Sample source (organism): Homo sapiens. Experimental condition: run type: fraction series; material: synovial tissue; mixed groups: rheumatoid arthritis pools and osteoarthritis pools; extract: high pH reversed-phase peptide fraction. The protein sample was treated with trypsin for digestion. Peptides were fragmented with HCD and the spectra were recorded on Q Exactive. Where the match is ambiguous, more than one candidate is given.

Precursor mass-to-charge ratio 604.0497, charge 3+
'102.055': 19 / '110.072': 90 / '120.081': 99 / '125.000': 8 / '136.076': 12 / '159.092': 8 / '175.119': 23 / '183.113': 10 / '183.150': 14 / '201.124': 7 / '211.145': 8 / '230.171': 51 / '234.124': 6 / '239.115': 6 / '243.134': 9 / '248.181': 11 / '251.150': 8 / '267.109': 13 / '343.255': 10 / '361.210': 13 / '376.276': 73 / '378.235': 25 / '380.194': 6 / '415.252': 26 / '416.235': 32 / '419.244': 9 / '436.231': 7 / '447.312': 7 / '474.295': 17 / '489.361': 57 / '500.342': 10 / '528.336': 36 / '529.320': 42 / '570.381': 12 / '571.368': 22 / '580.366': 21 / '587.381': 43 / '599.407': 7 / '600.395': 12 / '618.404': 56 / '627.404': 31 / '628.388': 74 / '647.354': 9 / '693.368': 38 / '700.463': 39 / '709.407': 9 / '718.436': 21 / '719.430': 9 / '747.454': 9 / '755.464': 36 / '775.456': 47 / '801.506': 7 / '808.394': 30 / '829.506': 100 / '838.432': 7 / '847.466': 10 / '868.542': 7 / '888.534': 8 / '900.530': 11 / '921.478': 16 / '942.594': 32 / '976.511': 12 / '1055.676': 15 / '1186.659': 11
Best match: (tmt)-MLLLEILHEIK(tmt) (99%)
PTMs: a TMT 6/10/11-plex tag on the N-terminus and a TMT 6/10/11-plex tag on K11; Elemental formula: C79[13C]8H150N16[15N]2O20S; Intensity explained: 47%; Source protein: ERO1-like protein alpha (ERO1A, Q96HE7); Protein's organism: Homo sapiens; Residues whose order the peaks leave open: none
Peaks accounted for:
y1 376.276
y2 489.361
y3 618.404
y4 755.464
y4²⁺ 378.235
y5 868.542
b1 361.210
b2 474.295
b3 587.381
b4 700.463
b5 829.506
b6 942.594
b7 1055.676
y3-H2O 600.395
internal-HE-CO 239.115
internal-LE 243.134
internal-LH 251.150
internal-HE 267.109
internal-LHE 380.194
imm(E) 102.055
imm(H) 110.072
tag ion 230.171
Probable second peptide in the scan: (tmt)-ADIVFLLDGSINFR, charge 3, m/z 603.68; its peaks: y1 175.119, b2 416.235, y3 436.231, b3 529.320, b4 628.388, y6 693.368, b5 775.456, y7 808.394, y8 921.478